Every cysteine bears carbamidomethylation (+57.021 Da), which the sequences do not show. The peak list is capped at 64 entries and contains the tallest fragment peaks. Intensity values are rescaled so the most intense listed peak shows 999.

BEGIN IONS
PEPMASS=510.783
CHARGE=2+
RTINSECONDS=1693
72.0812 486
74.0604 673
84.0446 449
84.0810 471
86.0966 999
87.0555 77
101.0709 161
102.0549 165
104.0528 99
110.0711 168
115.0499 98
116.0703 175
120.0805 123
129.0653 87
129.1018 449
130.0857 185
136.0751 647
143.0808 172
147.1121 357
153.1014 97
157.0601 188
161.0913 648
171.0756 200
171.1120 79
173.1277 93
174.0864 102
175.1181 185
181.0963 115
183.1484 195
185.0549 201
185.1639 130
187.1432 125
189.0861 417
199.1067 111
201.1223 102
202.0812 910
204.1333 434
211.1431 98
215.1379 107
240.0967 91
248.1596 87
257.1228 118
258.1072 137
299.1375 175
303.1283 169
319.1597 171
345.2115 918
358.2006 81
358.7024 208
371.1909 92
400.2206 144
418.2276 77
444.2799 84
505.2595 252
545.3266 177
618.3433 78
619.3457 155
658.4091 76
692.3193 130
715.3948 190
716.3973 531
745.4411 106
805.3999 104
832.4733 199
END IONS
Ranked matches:
* TSSSLTVPTK	0.99
PTMs: none; Formula: C43H77N11O17; Calculated monoisotopic mass: 1019.5499 Da; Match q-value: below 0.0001; Protein: Protein kinase C and casein kinase substrate in neurons 2 (PACSIN2, A0A671VY08); Position in protein: 358-367; Order taken from the database: T1-S2
Peak identities:
imm(V)	72.0812
a(1)	74.0604
imm(K-NH3)	84.0810
imm(L/I)	86.0966
y(1)-H2O	129.1018
y(1)-NH3	130.0857
y(1)	147.1121
a(2)	161.0913
b(2)-H2O	171.0756
b(2)	189.0861
y(2)	248.1596
b(3)-H2O	258.1072
y(3)	345.2115
y(4)	444.2799
y(5)	545.3266
y(6)	658.4091
y(7)	745.4411
y(8)	832.4733
Apparently also in the isolation window: SNTPISVDGK, charge 2, m/z 509.26; its peaks: b(2) 202.0812, y(2) 204.1333, b(3) 303.1283, y(3) 319.1597, y(4) 418.2276, y(5) 505.2595, y(6) 618.3433, y(7) 715.3948

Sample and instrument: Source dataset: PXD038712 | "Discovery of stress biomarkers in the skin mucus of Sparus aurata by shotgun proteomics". Species sampled: Sparus aurata. The sample: material: skin mucus; treatment: hypoxia. The protein sample was treated with trypsin for digestion. Instrument used: Q Exactive.